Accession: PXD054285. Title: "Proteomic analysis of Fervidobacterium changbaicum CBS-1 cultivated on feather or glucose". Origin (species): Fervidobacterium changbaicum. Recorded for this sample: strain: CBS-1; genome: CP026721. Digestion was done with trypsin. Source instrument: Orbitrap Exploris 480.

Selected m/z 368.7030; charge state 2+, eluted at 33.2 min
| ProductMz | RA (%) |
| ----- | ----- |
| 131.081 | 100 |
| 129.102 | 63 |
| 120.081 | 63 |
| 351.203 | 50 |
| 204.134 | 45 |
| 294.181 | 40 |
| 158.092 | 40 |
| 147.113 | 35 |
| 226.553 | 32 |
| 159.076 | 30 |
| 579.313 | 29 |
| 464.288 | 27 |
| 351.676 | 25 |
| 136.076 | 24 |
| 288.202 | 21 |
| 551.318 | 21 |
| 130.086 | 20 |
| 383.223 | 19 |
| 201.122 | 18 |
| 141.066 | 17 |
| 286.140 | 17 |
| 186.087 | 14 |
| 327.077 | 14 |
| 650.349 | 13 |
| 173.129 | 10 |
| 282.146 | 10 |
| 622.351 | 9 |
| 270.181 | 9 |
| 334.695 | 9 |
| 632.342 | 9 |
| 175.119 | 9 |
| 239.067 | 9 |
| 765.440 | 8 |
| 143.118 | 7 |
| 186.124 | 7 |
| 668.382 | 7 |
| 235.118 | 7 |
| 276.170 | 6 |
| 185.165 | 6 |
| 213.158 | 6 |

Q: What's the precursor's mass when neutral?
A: With 1.00728 as the proton mass, (m/z − 1.00728) × 2 = 735.391 Da.

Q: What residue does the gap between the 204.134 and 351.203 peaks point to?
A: The two peaks differ by 147.069; this matches phenylalanine (F), residue mass 147.068.

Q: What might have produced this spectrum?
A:
- NASIFGK	near certain, 99%

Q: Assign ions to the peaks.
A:
120.081: Imm-F
129.102: y1-H2O
130.086: y1-NH3
147.113: y1
158.092: a2
186.087: b2
186.124: y2-H2O
204.134: y2
351.203: y3
464.288: y4
551.318: y5
622.351: y6

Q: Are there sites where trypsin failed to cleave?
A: The peptide contains none.

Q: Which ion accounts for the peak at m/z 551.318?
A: m/z 551.318 is y5: the last 5 residues (SIFGK), charge 1+.

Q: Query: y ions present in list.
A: y1, y2, y3, y4, y5 and y6.

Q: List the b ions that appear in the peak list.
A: b2.